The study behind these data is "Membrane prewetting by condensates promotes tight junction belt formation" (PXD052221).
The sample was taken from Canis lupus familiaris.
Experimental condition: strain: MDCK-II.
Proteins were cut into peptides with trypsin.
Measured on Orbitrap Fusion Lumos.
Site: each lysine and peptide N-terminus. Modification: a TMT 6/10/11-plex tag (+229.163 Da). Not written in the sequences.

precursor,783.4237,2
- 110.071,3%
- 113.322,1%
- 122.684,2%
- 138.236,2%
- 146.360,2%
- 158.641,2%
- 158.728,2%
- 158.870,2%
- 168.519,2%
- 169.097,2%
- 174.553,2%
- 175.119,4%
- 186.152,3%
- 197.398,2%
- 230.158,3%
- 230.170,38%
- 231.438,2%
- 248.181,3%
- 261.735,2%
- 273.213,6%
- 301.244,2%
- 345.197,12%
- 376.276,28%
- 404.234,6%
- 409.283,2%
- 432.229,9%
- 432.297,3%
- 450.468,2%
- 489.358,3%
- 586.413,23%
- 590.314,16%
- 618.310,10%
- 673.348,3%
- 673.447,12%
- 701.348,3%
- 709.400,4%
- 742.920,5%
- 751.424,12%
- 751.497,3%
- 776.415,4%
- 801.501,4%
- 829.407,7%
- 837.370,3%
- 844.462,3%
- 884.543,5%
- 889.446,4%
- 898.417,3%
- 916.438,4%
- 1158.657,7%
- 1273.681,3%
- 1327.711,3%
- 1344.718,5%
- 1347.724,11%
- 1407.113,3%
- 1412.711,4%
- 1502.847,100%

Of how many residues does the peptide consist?
It contains 9 residues.

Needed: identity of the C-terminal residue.
That is lysine (K).

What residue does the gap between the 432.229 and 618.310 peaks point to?
Measured gap 186.081 versus residue mass 186.079: a match to tryptophan (W).

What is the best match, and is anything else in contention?
DSWM(+15.99)QSPLK
Confidence: confident
Runners-up: none

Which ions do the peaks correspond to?
y1 at 376.276, y2 at 489.358, y3 at 586.413, y4 at 673.447, y5 at 801.501, b1 at 345.197, b2 at 432.229, b3 at 618.310, y6-CH4SO at 884.543, b4-CH4SO at 701.348, b5-CH4SO at 829.407, b6-CH4SO at 916.438, a2 at 404.234, a3 at 590.314, p-CH4SO(2+) at 751.424, tag ion at 230.170

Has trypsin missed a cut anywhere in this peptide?
No site was missed.

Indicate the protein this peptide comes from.
Glutathione S-transferase P (LOC476006, A0A8C0S631), residues 20 to 28; number of other genes with the same peptide: 1.

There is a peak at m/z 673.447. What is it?
The peak at m/z 673.447 is the ion y4, which here means the last 4 residues (SPLK), charge 1+.

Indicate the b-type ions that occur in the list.
b1, b2 and b3.